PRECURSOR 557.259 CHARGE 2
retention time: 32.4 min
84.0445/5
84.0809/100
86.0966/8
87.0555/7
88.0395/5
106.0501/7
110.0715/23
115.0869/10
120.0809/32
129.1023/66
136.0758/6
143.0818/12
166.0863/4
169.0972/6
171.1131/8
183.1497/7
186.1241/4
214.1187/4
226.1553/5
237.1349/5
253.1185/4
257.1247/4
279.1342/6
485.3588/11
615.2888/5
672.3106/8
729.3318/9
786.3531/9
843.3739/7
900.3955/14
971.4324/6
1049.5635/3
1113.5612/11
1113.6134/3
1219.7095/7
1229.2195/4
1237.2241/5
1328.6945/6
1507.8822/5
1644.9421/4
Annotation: 900.3955 (y10), 143.0818 (b2), 115.0869 (a2), 786.3531 (y8), 729.3318 (y7), 672.3106 (y6), 843.3739 (y9), 971.4324 (y11), 136.0758 (imm(Y)), 615.2888 (y5), 186.1241 (a3), 257.1247 (int AAGG), 214.1187 (b3)
Putative peptide: AAAGGGGGGGRYY
Reliability: confident
Chemical formula: C47H68N16O16
Calculated mass: 1112.4999 Da
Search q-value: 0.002
Source protein: Heterogeneous nuclear ribonucleoprotein L (HNRNPL, P14866)
Residues: 36-48
Measured neutral mass: 1112.503 Da
Residues the ladder does not order: G9-Y13

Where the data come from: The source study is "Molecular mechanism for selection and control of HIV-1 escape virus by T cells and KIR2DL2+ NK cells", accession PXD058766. The study covers Homo sapiens and Human immunodeficiency virus 1. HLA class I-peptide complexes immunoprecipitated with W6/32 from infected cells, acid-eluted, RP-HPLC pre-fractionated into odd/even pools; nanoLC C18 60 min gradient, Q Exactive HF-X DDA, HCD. Sample conditions: strain: CD4.221-C*12:02; material: B lymphoblastoid cells; treatment: HIV-1 NL4-3 PolV472A infection; genotype: virus Pol V472A mutant; time: 3 days post infection; extract: HLA class I peptides (W6/32 immunoprecipitation); fraction: even fraction pool. Proteolytic digestion was not part of the sample preparation.